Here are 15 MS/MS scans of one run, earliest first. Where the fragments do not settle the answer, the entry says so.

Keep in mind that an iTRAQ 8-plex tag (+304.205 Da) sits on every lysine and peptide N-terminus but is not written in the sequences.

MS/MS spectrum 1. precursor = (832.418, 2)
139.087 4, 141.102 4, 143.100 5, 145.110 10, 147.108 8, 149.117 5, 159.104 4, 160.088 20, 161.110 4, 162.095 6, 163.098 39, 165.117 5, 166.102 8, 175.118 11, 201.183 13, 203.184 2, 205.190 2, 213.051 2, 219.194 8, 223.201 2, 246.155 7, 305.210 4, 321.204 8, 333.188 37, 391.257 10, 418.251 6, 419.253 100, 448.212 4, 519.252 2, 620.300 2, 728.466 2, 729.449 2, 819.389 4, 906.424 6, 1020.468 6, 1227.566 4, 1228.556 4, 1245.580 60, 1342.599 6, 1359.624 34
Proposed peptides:
1. NPQNSAQTADASR [very high]
Formula: C59[13C]7H110N23[15N]O26 | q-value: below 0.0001
Peak identities: y1 175.12 | whole tag 305.21 | y3 333.19 | a1 391.26 | b1 419.25 | y4 448.21 | y5 519.25 | y6 620.30 | y8 819.39 | y9 906.42 | y10 1020.47 | y12-18 1227.57 | y12-17 1228.56 | y12 1245.58

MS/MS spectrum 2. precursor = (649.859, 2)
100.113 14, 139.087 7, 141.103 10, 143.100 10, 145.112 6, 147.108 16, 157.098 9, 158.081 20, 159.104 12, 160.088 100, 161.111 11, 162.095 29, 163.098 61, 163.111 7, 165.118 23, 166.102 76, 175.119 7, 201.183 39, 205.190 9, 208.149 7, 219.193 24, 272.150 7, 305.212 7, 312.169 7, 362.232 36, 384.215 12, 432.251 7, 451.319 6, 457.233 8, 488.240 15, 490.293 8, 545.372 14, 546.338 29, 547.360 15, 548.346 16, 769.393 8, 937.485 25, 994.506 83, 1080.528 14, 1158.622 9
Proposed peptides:
1. GPAGASGPAGPR [high]
Formula: C48[13C]7H91N18[15N]O17 | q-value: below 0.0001
Peak identities: y1 175.12 | whole tag 305.21 | y3-17 312.17 | b1 362.23 | y9 769.39 | y11 937.49

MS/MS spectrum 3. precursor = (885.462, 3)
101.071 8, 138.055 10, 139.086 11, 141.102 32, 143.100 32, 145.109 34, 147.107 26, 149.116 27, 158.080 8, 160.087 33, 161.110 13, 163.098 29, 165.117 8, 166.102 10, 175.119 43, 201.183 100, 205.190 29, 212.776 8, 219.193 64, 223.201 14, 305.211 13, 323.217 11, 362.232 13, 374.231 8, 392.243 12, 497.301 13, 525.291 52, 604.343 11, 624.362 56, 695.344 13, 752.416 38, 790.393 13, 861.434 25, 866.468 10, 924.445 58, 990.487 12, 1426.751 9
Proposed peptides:
1. SSSETQPPNKEAGETQSLR [high]
Formula: C96[13C]14H184N32[15N]2O41 | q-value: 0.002
Peak identities: immonium Q 101.07 | y1 175.12 | whole tag 305.21 | b1 392.24 | y5 604.34 | b4 695.34 | y7 790.39 | y8 861.43 | b6 924.45 | y9 990.49

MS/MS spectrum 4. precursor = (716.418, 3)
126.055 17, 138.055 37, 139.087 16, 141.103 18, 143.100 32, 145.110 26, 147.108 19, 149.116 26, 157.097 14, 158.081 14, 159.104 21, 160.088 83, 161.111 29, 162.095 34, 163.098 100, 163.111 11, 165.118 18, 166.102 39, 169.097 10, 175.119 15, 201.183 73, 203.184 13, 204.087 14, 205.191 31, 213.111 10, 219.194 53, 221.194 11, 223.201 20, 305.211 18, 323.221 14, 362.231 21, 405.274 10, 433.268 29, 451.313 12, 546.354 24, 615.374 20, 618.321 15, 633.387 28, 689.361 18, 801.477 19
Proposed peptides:
1. GALSPAPQKASATSPR [very high]
Formula: C79[13C]14H159N27[15N]2O28 | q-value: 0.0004
Peak identities: y1 175.12 | whole tag 305.21 | b1 362.23 | a2 405.27 | b2 433.27 | b3 546.35 | b4-18 615.37 | y6 618.32 | b4 633.39 | y7 689.36 | b6 801.48

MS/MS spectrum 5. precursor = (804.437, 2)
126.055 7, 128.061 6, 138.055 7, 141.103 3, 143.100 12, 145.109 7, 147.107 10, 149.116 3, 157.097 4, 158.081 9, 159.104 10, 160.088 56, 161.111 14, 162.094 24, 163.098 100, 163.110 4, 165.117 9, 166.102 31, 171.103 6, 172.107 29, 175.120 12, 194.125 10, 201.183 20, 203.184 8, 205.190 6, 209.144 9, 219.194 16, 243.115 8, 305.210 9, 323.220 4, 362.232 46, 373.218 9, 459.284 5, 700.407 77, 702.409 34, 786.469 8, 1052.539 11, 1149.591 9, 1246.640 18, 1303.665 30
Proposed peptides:
1. GPPPPPTASEPTR [high]
Formula: C64[13C]7H114N19[15N]O22 | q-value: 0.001
Peak identities: y1 175.12 | whole tag 305.21 | b1 362.23 | y3 373.22 | b2 459.28 | y10 1052.54 | y11 1149.59 | y12 1246.64

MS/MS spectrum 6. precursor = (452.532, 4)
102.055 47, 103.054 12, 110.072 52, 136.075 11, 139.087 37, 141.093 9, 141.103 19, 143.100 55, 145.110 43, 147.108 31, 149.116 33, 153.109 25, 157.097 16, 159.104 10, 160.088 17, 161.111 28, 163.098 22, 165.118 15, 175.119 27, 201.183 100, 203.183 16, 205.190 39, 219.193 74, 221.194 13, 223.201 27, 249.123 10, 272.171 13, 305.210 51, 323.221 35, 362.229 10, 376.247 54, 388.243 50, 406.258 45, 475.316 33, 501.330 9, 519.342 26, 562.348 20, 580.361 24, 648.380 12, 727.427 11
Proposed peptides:
1. TIEKFEK [high]
Formula: C62[13C]21H139N18[15N]3O22 | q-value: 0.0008
Peak identities: immonium E 102.06 | whole tag 305.21 | b1 406.26 | b2-18 501.33 | b2 519.34 | y2-18 562.35 | y2 580.36 | b3 648.38 | y3 727.43

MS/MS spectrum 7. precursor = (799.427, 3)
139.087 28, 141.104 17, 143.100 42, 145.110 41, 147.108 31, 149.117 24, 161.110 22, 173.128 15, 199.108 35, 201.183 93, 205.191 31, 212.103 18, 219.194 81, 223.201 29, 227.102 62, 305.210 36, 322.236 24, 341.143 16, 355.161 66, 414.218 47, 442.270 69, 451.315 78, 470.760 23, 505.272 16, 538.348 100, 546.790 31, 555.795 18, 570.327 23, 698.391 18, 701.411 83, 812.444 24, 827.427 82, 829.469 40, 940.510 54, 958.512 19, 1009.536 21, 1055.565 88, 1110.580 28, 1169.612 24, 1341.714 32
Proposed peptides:
1. HGAGAEISTVNPEQYSK [very high]
Formula: C90[13C]14H166N28[15N]2O34 | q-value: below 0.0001
Peak identities: internal PE-28 199.11 | internal NP 212.10 | internal PE 227.10 | whole tag 305.21 | internal NPE 341.14 | internal PEQ 355.16 | b6^2+ 414.22 | b1 442.27 | y1 451.32 | b7^2+ 470.76 | b8-18^2+ 505.27 | y2 538.35 | b9-18^2+ 555.80 | b3 570.33 | b5 698.39 | y3 701.41 | y4-17 812.44 | b6 827.43 | y4 829.47 | b7 940.51 | y5 958.51 | b8-18 1009.54 | y6 1055.57 | b9-18 1110.58 | y7 1169.61 | b11 1341.71

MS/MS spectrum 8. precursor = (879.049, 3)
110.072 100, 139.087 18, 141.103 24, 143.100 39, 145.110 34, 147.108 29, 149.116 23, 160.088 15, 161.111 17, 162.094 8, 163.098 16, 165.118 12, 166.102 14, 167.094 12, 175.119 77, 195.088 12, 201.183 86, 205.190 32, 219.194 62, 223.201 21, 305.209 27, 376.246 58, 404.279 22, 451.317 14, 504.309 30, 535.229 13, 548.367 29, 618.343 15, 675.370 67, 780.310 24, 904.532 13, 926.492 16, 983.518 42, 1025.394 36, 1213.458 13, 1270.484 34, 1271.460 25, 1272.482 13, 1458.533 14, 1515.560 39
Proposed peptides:
1. AQGGGPPGGHGGMGGMGGMGGMGGMDR [very high]
Formula: C96[13C]7H167N36[15N]O34S5 | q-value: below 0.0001
Peak identities: immonium H 110.07 | internal GH-28 167.09 | y1 175.12 | internal GH 195.09 | whole tag 305.21 | b1 376.25 | b2 504.31 | y5 535.23 | b4 618.34 | b5 675.37 | y8 780.31 | b8 926.49 | b9 983.52 | y11 1025.39 | y13 1213.46 | y14 1270.48 | y16 1458.53 | y17 1515.56

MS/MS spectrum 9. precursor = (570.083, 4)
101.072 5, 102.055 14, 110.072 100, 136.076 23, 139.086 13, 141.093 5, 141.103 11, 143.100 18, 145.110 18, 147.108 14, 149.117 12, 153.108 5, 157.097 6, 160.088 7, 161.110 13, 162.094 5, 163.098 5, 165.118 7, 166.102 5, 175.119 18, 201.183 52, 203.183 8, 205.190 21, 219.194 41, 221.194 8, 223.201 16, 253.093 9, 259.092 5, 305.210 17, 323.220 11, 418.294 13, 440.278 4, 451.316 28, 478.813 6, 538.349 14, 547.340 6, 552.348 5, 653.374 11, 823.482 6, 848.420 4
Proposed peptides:
1. RPAILTFHDVGLDSK [high]
Formula: C89[13C]14H169N27[15N]2O28 | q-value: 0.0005
Peak identities: immonium H 110.07 | whole tag 305.21 | y1 451.32 | b6^2+ 478.81 | y2 538.35 | b7^2+ 552.35 | y3 653.37 | y5 823.48

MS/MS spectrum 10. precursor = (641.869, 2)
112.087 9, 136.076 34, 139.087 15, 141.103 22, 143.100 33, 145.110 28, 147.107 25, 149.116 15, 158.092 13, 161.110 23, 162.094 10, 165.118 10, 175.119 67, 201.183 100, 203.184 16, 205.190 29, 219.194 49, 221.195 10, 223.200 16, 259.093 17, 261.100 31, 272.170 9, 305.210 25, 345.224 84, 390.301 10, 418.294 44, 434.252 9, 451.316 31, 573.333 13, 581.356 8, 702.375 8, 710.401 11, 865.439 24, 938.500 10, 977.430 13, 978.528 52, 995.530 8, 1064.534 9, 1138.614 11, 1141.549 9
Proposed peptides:
1. LYELDGLR [very high]
Formula: C51[13C]7H95N14[15N]O17 | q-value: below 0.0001
Peak identities: immonium R-17 112.09 | immonium Y 136.08 | y1-17 158.09 | y1 175.12 | whole tag 305.21 | y3 345.22 | a1 390.30 | b1 418.29 | y5 573.33 | b2 581.36 | y6 702.38 | b3 710.40 | y7 865.44 | b5 938.50 | b6 995.53

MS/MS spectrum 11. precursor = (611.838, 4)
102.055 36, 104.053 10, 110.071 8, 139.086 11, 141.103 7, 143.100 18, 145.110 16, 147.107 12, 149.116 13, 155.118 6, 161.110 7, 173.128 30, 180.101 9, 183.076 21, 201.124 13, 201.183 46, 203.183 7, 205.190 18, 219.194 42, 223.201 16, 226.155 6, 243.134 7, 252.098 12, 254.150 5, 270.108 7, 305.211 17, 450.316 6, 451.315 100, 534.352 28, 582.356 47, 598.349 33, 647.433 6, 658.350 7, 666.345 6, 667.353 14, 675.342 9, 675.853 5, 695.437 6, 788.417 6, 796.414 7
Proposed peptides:
1. TIRPM(ox)DVESIEASLMK [moderate]
2. TIRPMDVESIEASLM(ox)K [very low]
Too few site-determining ions to place the modification firmly.
Peak identities (top candidate): immonium E 102.06 | immonium M 104.05 | whole tag 305.21 | y1 451.32 | y2 582.36 | b9-18^2+ 666.35 | y3 695.44 | b11^2+ 796.41

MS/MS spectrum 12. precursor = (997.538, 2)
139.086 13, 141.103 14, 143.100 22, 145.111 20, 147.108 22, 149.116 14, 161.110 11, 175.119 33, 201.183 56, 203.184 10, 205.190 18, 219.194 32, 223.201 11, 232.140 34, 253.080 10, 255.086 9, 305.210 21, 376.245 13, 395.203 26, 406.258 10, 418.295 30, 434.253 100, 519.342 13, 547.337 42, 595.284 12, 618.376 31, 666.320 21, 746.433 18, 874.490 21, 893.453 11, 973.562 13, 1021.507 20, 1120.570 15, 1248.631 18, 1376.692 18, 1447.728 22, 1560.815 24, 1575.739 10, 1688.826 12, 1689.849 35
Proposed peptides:
1. ELAQQVQQVAAEYGR [high]
Formula: C79[13C]7H140N25[15N]O28 | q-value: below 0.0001
Peak identities: y1 175.12 | y2 232.14 | whole tag 305.21 | y3 395.20 | a1 406.26 | b1 434.25 | a2 519.34 | b2 547.34 | y5 595.28 | b3 618.38 | y6 666.32 | b4 746.43 | b5 874.49 | y8 893.45 | b6 973.56 | y9 1021.51 | y10 1120.57 | y11 1248.63 | y12 1376.69 | y13 1447.73 | y14 1560.82

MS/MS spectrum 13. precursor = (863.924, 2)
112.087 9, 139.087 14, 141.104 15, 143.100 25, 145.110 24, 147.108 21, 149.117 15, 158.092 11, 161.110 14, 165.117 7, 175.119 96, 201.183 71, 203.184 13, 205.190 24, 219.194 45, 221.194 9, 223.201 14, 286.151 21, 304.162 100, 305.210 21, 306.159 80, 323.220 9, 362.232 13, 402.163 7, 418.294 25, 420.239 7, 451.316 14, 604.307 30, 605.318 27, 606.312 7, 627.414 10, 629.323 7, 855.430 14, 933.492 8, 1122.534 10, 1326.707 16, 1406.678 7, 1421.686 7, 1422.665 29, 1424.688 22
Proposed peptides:
1. GQDLSQIMEDMR [high]
Formula: C63[13C]7H119N20[15N]O25S2 | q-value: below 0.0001
Peak identities: immonium R-17 112.09 | y1-17 158.09 | y1 175.12 | whole tag 305.21 | y2 306.16 | b1 362.23 | b3 605.32 | b6 933.49 | y9 1122.53 | b10 1421.69

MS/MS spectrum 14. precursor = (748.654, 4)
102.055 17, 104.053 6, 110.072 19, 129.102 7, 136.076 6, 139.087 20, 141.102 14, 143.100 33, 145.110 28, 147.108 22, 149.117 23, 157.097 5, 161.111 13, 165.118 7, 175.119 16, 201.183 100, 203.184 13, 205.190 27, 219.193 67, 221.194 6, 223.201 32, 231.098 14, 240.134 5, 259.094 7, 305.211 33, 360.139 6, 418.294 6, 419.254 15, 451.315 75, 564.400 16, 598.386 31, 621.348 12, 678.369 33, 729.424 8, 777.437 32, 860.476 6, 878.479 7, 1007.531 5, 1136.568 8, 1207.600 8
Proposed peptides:
1. NTTGVTEEALKEFSM(ox)MFK [high]
Formula: C111[13C]21H215N30[15N]3O40S2 | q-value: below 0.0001
Peak identities: immonium E 102.06 | immonium M 104.05 | whole tag 305.21 | internal TEE 360.14 | b1 419.25 | y1 451.32 | y2 598.39 | b3 621.35 | b4 678.37 | y3 729.42 | b5 777.44 | b6-18 860.48 | b6 878.48 | b7 1007.53 | b8 1136.57 | b9 1207.60

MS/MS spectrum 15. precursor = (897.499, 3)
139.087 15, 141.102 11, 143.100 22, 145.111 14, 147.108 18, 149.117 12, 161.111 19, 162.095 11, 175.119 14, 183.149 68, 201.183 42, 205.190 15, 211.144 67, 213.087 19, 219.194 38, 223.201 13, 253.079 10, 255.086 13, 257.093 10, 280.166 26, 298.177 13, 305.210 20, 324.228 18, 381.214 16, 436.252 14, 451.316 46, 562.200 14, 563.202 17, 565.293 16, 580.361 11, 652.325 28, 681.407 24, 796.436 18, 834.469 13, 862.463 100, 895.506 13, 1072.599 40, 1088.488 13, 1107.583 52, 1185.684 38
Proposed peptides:
1. MESPIPILPLSTPDVDTEK [very high]
Formula: C106[13C]14H200N26[15N]2O38S | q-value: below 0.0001
Peak identities: internal PI-28 183.15 | internal PI 211.14 | internal PD 213.09 | internal SPI-18 280.17 | internal SPI 298.18 | whole tag 305.21 | internal IPI 324.23 | b1 436.25 | y1 451.32 | b2 565.29 | y2 580.36 | b3 652.33 | y3 681.41 | y4 796.44 | a5 834.47 | b5 862.46 | y5 895.51 | b7 1072.60 | y7 1107.58 | b8 1185.68

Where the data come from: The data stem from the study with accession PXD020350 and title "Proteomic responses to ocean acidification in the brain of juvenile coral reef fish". The specimen is from Acanthochromis polyacanthus. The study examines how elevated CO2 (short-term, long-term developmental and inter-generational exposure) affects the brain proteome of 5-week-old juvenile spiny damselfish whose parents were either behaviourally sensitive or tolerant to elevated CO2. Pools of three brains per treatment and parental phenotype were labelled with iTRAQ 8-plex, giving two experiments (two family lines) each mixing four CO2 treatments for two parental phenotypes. The sample: material: whole brain; time: juvenile, 5 weeks old; extract: protein, tryptic peptides, SCX fractionated; mixed channels: control and elevated CO2 (short-term, long-term, inter-generational) for sensitive and tolerant parental phenotypes. Proteins were cut into peptides with trypsin. Data acquired on Q Exactive HF.